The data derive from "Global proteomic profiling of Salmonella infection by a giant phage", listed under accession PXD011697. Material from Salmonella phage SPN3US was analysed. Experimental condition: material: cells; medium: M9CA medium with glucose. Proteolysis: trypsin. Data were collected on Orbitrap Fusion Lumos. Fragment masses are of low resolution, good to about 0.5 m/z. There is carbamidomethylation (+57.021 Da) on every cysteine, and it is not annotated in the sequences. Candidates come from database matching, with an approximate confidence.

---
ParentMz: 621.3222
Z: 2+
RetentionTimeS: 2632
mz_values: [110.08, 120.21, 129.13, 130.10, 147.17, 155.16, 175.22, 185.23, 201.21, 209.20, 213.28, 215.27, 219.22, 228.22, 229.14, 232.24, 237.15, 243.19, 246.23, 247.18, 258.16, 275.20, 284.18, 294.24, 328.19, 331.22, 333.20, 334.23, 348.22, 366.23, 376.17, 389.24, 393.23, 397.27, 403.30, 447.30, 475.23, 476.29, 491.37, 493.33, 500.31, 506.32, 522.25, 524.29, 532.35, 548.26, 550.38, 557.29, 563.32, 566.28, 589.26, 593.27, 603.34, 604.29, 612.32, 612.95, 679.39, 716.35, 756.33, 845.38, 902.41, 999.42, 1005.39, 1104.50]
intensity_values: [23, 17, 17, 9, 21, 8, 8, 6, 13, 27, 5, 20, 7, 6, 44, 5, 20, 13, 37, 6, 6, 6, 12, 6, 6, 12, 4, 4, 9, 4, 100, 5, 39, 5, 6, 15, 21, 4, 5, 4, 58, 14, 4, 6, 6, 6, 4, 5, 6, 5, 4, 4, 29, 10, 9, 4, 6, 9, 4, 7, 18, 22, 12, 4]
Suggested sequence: LEPGELAEQGAK (99%)
PTMs: none
Error: -0.1 ppm
Explained intensity: 33%
Cleavages seen: 9 of 11
Protein's organism: Salmonella phage
Neutral mass: 1240.630 Da
Annotated peaks:
ion	m/z
y10^2	500.31
y6	603.34
y10	999.42
y1	147.17
a2	215.27
y9	902.41
y1-18	129.13
y2-17	201.21
b2	243.19
y6 13C	604.29
precursor-18^2	612.32
y7	716.35
y8	845.38
y3-17	258.16
y5	532.35
y3	275.20
y4	403.30
b4	397.27